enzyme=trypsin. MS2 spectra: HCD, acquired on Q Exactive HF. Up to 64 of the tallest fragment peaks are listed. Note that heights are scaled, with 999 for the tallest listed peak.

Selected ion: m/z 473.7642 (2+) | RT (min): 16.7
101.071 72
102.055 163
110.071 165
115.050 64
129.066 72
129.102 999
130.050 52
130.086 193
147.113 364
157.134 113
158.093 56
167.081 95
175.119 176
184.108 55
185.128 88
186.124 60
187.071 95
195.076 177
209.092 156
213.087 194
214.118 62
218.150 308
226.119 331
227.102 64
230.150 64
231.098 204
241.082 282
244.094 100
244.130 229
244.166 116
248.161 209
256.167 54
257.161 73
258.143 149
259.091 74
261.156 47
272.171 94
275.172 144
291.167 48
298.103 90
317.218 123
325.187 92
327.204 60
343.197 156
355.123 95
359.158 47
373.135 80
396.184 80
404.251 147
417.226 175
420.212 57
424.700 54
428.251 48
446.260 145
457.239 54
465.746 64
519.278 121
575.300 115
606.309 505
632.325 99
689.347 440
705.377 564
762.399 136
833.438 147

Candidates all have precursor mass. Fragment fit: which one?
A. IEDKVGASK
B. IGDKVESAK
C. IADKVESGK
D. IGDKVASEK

C, IADKVESGK.

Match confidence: 0.99
Ion assignments:
immonium E	102.06
y1-H2O+	129.10
y1-NH3+	130.09
y1+	147.11
a2+	157.13
b2+	185.13
y2-H2O+	186.12
y3+	291.17
y8++	417.23
y4+	420.21
b4+	428.25
y5+	519.28
y7+	762.40
y8+	833.44
Apparently also in the isolation window: EEGGEEVAK [z=2] - y2+ 218.15, b2+ 259.09, y3+ 317.22, b4+ 373.14, y4+ 446.26, y5+ 575.30, y6+ 632.33, y7+ 689.35